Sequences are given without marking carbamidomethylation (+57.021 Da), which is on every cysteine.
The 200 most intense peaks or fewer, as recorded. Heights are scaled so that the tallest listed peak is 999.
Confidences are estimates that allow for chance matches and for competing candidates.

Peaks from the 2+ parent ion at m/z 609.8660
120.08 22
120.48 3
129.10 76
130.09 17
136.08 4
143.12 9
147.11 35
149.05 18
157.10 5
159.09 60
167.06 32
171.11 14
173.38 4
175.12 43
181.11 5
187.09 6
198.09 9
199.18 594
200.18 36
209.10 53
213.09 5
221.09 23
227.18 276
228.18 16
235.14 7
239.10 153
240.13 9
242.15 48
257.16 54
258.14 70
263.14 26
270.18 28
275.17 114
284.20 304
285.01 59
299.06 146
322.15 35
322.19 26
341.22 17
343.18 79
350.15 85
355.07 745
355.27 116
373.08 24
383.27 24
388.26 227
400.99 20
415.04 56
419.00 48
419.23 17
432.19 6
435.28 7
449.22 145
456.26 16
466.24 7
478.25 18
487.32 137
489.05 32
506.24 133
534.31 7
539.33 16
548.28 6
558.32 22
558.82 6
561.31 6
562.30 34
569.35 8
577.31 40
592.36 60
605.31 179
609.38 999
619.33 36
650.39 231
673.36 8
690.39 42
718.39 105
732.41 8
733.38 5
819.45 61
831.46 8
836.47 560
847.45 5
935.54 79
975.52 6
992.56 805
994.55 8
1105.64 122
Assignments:
* 129.10 = y1-H2O
* 130.09 = y1-NH3
* 136.08 = Imm-Y
* 143.12 = int(LG-CO)
* 147.11 = y1
* 157.10 = int(GV)
* 159.09 = Imm-W
* 171.11 = int(LG)
* 199.18 = a2
* 200.18 = a2 isotope
* 227.18 = b2
* 228.18 = b2 isotope
* 235.14 = int(YV-CO)
* 242.15 = int(IQ)
* 257.16 = y2-H2O
* 258.14 = y2-NH3
* 263.14 = int(YV)
* 270.18 = int(LGV)
* 275.17 = y2
* 284.20 = b3
* 322.15 = int(WY-CO)
* 341.22 = int(VIQ)
* 343.18 = int(GVW)
* 350.15 = int(WY)
* 355.27 = a4
* 383.27 = b4
* 388.26 = y3
* 449.22 = int(VWY)
* 456.26 = int(LGVW)
* 487.32 = y4
* 506.24 = int(GVWY)
* 562.30 = int(WYVI)
* 569.35 = b5
* 650.39 = y5
* 732.41 = b6
* 819.45 = y6-NH3
* 836.47 = y6
* 935.54 = y7
* 992.56 = y8
* 1105.64 = y9
Plausible peptides:
* LLGVWYVIQK, 99%
Elemental formula: C61H95N13O13 | Share of listed intensity explained: 60% | Cleavages seen: 9 of 9 | Protein's organism: Trichoplusia ni | Stretches of unproven order: none

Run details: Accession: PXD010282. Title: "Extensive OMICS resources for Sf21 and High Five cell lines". Species listed for the study: Spodoptera frugiperda and Trichoplusia ni. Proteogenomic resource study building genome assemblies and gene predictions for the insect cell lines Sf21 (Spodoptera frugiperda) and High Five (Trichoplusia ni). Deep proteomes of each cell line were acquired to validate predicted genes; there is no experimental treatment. Protease: trypsin. Processing: isotope clusters collapsed and converted to charge 1; other peaks left as measured.